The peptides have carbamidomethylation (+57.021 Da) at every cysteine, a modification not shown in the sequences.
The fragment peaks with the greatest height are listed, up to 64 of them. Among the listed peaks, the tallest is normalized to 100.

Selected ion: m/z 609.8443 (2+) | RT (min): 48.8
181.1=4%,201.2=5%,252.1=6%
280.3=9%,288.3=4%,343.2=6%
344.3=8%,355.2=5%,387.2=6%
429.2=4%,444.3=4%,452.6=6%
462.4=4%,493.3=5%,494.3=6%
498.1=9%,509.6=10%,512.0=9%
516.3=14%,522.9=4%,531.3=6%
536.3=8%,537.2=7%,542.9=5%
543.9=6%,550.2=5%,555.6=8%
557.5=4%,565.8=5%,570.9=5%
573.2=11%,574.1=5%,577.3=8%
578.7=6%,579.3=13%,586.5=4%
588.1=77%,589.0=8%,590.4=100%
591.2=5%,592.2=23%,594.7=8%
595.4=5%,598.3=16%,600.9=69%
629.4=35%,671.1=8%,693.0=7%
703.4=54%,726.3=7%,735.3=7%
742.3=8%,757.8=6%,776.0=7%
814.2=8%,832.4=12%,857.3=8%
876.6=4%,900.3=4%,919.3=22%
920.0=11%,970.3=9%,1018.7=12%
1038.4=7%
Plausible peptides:
* AEVSELPNVVR[+6.0201] (confidence 99%)
Modified residues: a heavy SILAC label on R11 | Elemental formula: C46[13C]6H89N15O18 | Explained intensity: 43% | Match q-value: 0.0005 | Protein match: Glycine--tRNA ligase (Gars1, Q9CZD3) | Protein positions: 687-697
Annotation: 590.4 y5 | 600.9 parent-H2O^2+ | 703.4 y6 | 629.4 b6 | 516.3 b5 | 1018.7 y9 | 832.4 y7 | 280.3 y2 | 726.3 b7 | 387.2 b4 | 201.2 b2 | 591.2 y5 13C | 493.3 y4 | 181.1 y1

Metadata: The sample under study is from Mus musculus. Experimental condition: strain: TtT/GF; material: cultured cells; silac mix: vehicle (light) and SB431542 TGFβ receptor I inhibitor (heavy); fraction: fraction 4. Proteolysis was carried out with trypsin. Analysis was carried out on LTQ Orbitrap. The fragment scans are low resolution (about ±0.5 m/z).